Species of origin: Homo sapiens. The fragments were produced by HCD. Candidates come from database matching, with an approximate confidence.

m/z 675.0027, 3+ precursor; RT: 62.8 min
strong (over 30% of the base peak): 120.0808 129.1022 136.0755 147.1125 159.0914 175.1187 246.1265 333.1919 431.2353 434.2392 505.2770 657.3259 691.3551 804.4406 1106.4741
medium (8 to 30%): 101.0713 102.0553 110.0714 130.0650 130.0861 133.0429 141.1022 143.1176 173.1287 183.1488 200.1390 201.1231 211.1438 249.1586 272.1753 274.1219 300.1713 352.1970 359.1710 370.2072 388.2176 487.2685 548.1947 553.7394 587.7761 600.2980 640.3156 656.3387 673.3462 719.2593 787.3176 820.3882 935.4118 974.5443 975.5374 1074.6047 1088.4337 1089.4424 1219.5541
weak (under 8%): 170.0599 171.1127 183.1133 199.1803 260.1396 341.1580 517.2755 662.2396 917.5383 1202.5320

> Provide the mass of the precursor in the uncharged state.
Neutral mass = 3 × (m/z − 1.00728) = 2021.986 Da.

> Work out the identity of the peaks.
ion	m/z
y6	804.4406
y5	691.3551
y1-18	129.1022
Imm-Y	136.0755
Imm-W	159.0914
b11	1106.4741
y4	505.2770
y3	434.2392
b7	657.3259
y1	147.1125
y2	333.1919
y1-17	130.0861
b11(2+)	553.7394
b4	388.2176
b12	1219.5541
y8	974.5443
internal IW-28	272.1753
internal IW	300.1713
b9	935.4118
b4-18	370.2072
b6	600.2980
b11-17	1089.4424
internal PN(deam)GYD	548.1947
internal GI-28	143.1176
b8	820.3882
internal WAT	359.1710
y4-18	487.2685
y5-18	673.3462
b2	200.1390
b12-17	1202.5320
internal WAT-18	341.1580
internal GI	171.1127
b2-17	183.1133
internal PN(deam)GYDN	662.2396

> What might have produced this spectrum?
KASTPN(deam)GYDNGIIWATWK
Match probability: 99%